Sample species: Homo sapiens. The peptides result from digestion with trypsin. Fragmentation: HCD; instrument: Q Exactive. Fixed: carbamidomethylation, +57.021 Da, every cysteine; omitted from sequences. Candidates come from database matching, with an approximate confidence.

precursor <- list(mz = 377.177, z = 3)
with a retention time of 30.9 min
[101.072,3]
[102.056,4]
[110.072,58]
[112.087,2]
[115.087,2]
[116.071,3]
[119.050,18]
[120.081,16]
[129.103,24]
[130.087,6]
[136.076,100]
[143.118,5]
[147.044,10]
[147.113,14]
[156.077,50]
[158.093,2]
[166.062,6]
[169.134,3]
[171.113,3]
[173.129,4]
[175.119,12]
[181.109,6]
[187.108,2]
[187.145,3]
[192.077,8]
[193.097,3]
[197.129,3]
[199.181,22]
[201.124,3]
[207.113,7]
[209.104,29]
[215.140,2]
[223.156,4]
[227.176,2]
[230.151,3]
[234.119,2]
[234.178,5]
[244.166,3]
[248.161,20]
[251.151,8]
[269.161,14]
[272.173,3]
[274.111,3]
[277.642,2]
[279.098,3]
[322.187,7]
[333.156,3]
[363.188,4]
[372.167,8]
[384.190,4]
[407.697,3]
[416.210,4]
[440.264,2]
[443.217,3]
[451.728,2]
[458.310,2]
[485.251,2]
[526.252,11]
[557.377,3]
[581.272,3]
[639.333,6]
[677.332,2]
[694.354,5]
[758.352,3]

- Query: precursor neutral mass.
  That works out to 1128.509 Da: (m/z − 1.00728) × 3.

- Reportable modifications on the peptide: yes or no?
  Yes. On the peptide: oxidation on M6.

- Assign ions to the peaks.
  - y1, 156.077
- y2, 269.161
- y3, 384.190
- y6, 758.352
- b3, 372.167
- b4, 485.251
- y2-H2O, 251.151
- y5-CH4SO, 581.272
- y6-CH4SO, 694.354
- a2, 207.113
- int AH-CO, 181.109
- int AH, 209.104
- int AHL, 322.187
- Imm-H, 110.072
- Imm-Y, 136.076

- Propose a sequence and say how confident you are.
  YAHLNM[+15.9949]DLH
ID confidence: high, 98%

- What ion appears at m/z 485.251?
  The peak at m/z 485.251 belongs to b4, i.e. the first 4 residues (YAHL), charge 1+.

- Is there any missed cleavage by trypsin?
  No missed sites.